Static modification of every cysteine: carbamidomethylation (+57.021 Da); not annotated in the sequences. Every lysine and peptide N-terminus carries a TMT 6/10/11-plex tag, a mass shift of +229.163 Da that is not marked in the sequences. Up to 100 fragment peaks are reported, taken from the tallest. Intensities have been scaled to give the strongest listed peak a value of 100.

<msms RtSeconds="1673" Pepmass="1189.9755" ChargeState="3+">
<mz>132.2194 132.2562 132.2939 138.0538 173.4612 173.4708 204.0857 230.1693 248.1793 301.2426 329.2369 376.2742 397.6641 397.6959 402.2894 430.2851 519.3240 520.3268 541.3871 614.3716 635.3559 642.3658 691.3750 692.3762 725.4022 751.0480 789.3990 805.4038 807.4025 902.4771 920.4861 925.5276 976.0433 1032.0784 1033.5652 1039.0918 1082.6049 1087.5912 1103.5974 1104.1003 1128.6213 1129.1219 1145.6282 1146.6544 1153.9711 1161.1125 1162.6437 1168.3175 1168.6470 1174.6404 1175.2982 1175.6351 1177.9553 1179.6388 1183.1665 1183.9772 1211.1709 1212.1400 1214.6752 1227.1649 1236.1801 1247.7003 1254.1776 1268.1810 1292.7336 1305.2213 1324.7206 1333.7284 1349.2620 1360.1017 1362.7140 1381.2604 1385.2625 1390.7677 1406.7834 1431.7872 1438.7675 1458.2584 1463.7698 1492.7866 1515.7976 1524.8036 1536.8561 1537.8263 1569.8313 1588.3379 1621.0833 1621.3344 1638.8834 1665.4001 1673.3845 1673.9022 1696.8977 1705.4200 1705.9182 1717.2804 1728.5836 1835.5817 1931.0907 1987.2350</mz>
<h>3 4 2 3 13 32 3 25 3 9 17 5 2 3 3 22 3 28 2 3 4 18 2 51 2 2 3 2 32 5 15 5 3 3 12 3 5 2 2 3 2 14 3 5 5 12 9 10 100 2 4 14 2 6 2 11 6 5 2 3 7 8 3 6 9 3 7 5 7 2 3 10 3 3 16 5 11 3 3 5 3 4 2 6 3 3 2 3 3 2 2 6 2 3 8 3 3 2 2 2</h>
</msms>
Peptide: VTPDM[+15.9949]LGSTGSITITKEDTIILN[+0.9840]GDGSK (0.99)
Modified residues: oxidation on M5 and deamidation on N23; Chemical formula: C145[13C]12H266N33[15N]3O54S; Mass error: -4.6 ppm; Intensity explained: 63%; Backbone bonds with an ion: 20 of 27; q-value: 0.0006; Protein's organism: Chaetomium thermophilum; Observed mass: 3566.905 Da
Marked peaks:
* 376.2742 = y1
* 520.3268 = y3
* 635.3559 = y4
* 692.3762 = y5
* 807.4025 = y6
* 920.4861 = y7
* 1033.5652 = y8
* 1146.6544 = y9
* 1247.7003 = y10
* 1362.7140 = y11
* 1032.0784 = y15^2
* 1082.6049 = y16^2
* 1211.1709 = y19^2
* 1305.2213 = y21^2
* 1333.7284 = y22^2
* 1463.7698 = y24^2
* 1569.8313 = y26^2
* 329.2369 = b1
* 430.2851 = b2
* 642.3658 = b4
* 789.3990 = b5
* 902.4771 = b6
* 1039.0918 = b16^2
* 1103.5974 = b17^2
* 1161.1125 = b18^2
* 1268.1810 = b20^2
* 1324.7206 = b21^2
* 1381.2604 = b22^2
* 1438.7675 = b23^2
* 1524.8036 = b25^2
* 1431.7872 = y24-CH4SO^2
* 1537.8263 = y26-CH4SO^2
* 725.4022 = b5-CH4SO
* 1515.7976 = b25-H2O^2
* 301.2426 = a1
* 402.2894 = a2
* 614.3716 = a4
* 1168.6470 = parent-CH4SO^3
* 1183.9772 = parent-H2O^3
* 230.1693 = cleaved tag
* 1104.1003 = b17^2 isotope

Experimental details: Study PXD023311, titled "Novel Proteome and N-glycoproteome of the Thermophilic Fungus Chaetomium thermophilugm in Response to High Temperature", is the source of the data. Biological source: Thermochaetoides thermophila. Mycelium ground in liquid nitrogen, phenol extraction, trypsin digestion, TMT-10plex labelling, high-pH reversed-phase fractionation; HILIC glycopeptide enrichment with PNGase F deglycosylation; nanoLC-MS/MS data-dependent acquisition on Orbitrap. Sample details: strain: CGMCC 3.17990; material: mycelium; medium: CCM medium; time: 3 days growth; temperature: 30, 50 and 55 °C mixed in one TMT set; fraction: 17. The peptides result from digestion with trypsin. Instrument = Q Exactive Plus; fragmentation = HCD.